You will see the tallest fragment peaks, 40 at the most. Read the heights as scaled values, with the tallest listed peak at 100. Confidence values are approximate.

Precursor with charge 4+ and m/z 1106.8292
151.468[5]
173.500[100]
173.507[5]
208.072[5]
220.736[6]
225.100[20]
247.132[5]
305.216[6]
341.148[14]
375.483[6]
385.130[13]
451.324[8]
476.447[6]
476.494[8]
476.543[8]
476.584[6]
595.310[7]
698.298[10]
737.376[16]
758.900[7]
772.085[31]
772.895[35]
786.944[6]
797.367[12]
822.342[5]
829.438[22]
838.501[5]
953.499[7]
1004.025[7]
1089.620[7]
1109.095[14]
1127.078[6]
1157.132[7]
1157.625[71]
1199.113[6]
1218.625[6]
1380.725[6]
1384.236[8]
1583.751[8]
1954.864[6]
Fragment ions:
- 225.10: b2
- 305.22: cleaved tag
- 341.15: int(PEN)
- 385.13: b3
- 451.32: y1
- 595.31: int(PPLTAD)
- 698.30: b6
- 737.38: b10++
- 772.09: y15+++
- 772.90: b11++
- 786.94: y8++
- 797.37: b7
- 829.44: b12++
- 953.50: y11++
- 1004.03: y12++
- 1109.10: y14++
- 1157.63: y15++
- 1384.24: y19++
Putative peptide: SHC[+57.0215]IAEVEK[+304.2071]DAIPENLPPLTADFAEDK[+304.2071]DVC[+57.0215]K[+304.2071]
Confidence: good, 90%
Alternative assignments: none found
Chemical formula: C175[13C]21H314N42[15N]6O62S2; Calculated monoisotopic mass: 4423.2861 Da; Explained intensity: 57%; Bonds covered: 13 of 30; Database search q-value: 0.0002; From protein: Albumin (ALB, P02769); Residues: 310-340; Protein's organism: Bos taurus; Observed mass: 4423.288 Da; Order not fixed by the main ion series: S1-H2, I4-E6, E8-D10, P13-L16, P18-L19, A21-F23, A24-C30

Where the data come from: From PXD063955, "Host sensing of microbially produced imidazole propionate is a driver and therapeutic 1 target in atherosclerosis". The biological source of the sample is Mus musculus. Enzymatic digestion was performed using trypsin. Run on Orbitrap Fusion, fragmented with HCD.